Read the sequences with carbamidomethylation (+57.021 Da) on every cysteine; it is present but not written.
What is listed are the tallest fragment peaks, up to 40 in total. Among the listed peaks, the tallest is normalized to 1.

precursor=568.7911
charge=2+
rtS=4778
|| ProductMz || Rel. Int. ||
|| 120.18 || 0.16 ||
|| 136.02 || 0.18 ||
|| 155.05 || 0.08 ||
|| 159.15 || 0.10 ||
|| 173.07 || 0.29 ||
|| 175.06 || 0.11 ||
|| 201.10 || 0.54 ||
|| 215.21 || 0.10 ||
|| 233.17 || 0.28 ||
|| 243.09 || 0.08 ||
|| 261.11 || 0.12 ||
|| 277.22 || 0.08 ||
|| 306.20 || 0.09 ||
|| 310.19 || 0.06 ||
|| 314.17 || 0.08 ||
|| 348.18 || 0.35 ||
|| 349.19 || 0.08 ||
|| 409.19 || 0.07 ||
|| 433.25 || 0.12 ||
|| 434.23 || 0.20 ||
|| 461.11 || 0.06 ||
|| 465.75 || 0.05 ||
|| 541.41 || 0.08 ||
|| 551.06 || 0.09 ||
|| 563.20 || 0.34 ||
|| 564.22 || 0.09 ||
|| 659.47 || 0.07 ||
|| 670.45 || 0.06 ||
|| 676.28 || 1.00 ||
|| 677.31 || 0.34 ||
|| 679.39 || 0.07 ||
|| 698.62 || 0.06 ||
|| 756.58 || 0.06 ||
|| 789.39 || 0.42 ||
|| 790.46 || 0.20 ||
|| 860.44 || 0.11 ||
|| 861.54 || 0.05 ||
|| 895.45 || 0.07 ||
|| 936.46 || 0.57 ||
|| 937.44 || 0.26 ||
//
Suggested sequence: AEFILEQMR
Match probability: 0.99
Chemical formula: C50H81N13O15S
Precursor mass error: -1.7 ppm
Share of listed intensity explained: 71%
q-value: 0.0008
Species: Danio rerio
Observed mass: 1135.568 Da
Fragment assignments: [(175.06, "y(1)"), (306.20, "y(2)"), (434.23, "y(3)"), (563.20, "y(4)"), (676.28, "y(5)"), (789.39, "y(6)"), (936.46, "y(7)"), (201.10, "b(2)"), (348.18, "b(3)"), (461.11, "b(4)"), (173.07, "a(2)"), (433.25, "a(4)"), (120.18, "imm(F)"), (564.22, "y(4) iso1"), (677.31, "y(5) iso1"), (790.46, "y(6) iso1"), (937.44, "y(7) iso1")]

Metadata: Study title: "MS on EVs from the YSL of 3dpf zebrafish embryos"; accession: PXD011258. The sample material stems from Danio rerio. Recorded for this sample: material: extracellular vesicles. Digest: trypsin. Fragment spectra were generated by HCD and measured on LTQ Orbitrap. Expect fragment mass errors of up to 0.5 m/z.